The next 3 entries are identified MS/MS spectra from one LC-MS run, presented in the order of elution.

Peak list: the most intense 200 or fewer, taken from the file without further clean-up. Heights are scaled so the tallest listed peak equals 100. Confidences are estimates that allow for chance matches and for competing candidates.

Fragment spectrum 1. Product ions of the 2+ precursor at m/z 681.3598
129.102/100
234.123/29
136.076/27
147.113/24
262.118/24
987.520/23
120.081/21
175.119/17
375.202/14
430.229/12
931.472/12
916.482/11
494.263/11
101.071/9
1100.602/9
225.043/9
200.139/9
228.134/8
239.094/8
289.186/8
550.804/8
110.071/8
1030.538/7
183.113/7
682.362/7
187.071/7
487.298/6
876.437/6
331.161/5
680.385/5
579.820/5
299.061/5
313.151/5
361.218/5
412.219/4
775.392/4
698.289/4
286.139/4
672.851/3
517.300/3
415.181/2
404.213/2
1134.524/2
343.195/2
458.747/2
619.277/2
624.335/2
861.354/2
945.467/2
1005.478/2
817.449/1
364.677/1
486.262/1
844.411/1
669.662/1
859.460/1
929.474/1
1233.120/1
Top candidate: SDKVDAEVLDAAK picked at isotope +1
How sure: 90%
Assigned peaks:
  129.102 y1-H2O
  147.113 y1
  200.139 y2-H2O
  289.186 y3
  313.151 b3-H2O
  331.161 b3
  404.213 y4
  412.219 b4-H2O
  430.229 b4
  517.300 y5
  579.820 y11(2+)
  844.411 b8
  931.472 y9
  1030.538 y10
Probable second peptide in the scan: NFLAGEKDNVVR [z=2] - y1 175.119, b2 262.118, b3 375.202, y4 487.298, y7 859.460, y8 916.482, y9 987.520, y10 1100.602

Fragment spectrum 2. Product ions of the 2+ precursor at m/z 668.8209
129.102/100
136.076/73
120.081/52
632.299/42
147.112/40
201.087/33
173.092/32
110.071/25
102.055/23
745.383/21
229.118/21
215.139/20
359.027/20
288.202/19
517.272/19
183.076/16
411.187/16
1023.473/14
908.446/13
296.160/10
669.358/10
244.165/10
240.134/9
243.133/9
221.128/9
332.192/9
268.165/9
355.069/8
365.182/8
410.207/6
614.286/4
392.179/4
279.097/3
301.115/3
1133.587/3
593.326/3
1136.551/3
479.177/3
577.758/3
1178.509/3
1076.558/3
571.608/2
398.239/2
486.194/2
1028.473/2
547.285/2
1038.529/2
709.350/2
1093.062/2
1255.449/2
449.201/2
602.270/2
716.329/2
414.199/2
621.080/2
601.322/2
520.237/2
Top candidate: EAIDYLN[+0.9840]ANGQK
How sure: 95%
Mass error: -2.6 ppm
Assigned peaks:
  102.055 a1
  129.102 y1-H2O
  136.076 imm. Y
  147.112 y1
  173.092 a2
  183.076 b2-H2O
  201.087 b2
  229.118 ID internal
  279.097 DY internal
  296.160 b3-H2O
  301.115 N[+0.9840]AN internal
  332.192 y3
  392.179 IDY internal
  411.187 b4-H2O
  414.199 LN[+0.9840]AN internal
  517.272 y5
  632.299 y6
  745.383 y7
  908.446 y8
  1023.473 y9
  1136.551 y10

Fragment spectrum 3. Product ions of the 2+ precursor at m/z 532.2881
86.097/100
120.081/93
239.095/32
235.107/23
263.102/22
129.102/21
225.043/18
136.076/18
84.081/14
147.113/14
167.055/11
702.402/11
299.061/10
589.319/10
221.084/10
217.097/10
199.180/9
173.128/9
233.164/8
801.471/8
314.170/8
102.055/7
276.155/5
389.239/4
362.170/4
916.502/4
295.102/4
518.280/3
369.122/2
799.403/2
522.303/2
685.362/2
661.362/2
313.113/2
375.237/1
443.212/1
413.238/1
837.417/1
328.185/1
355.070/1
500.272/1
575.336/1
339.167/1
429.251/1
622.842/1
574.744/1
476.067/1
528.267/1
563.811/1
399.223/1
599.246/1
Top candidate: FDVLAEIEK
How sure: 99%
Mass error: +1.8 ppm
Assigned peaks:
  84.081 imm. K-NH3
  86.097 imm. L/I
  102.055 imm. E
  120.081 imm. F
  129.102 y1-H2O
  147.113 y1
  235.107 a2
  263.102 b2
  276.155 y2
  314.170 LAE internal
  328.185 DVL internal
  362.170 b3
  389.239 y3
  399.223 DVLA internal
  413.238 VLAE internal
  443.212 AEIE internal
  500.272 y4-H2O
  518.280 y4
  589.319 y5
  702.402 y6
  801.471 y7
  916.502 y8

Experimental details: Cleaved with trypsin. MS used: Q Exactive HF.